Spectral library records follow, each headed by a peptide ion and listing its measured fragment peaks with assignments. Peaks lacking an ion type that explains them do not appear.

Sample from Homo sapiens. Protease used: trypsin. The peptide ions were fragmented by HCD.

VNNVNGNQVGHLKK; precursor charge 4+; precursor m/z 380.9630
110.072 397 imm. H
129.103 732 y1-H2O
130.087 289 y1-NH3
147.113 412 y1
167.093 104 int. GH-CO
172.072 122 int. NG
186.124 258 a2
195.088 312 int. GH
197.092 255 b2-NH3
214.119 999 b2
229.093 254 int. NN
242.187 129 int. LK
243.109 43 int. NQ
251.150 68 int. HL
257.197 67 y2-H2O
263.179 79 y4(2+)
275.209 166 y2
291.691 367 y5(2+)
294.157 70 int. VGH
300.131 58 int. GNQ
300.167 77 a3
308.172 234 int. GHL
310.152 44 b3-H2O
311.135 229 b3-NH3
328.162 790 b3
341.224 195 y6(2+)
379.246 54 int. HLK
388.292 162 y3
396.743 317 y7-NH3(2+)
399.237 109 a4
405.252 55 y7(2+)
407.240 44 int. VGHL
427.231 197 b4
436.270 86 int. GHLK
462.275 51 y8(2+)
462.775 52 y8(2+) iso1
482.270 120 y9-NH3(2+)
490.786 179 y9(2+)
525.352 52 y4
539.295 111 y10-NH3(2+)
547.809 70 y10(2+)
582.373 404 y5
681.441 146 y6
792.476 39 y7-NH3
P(correct): 99%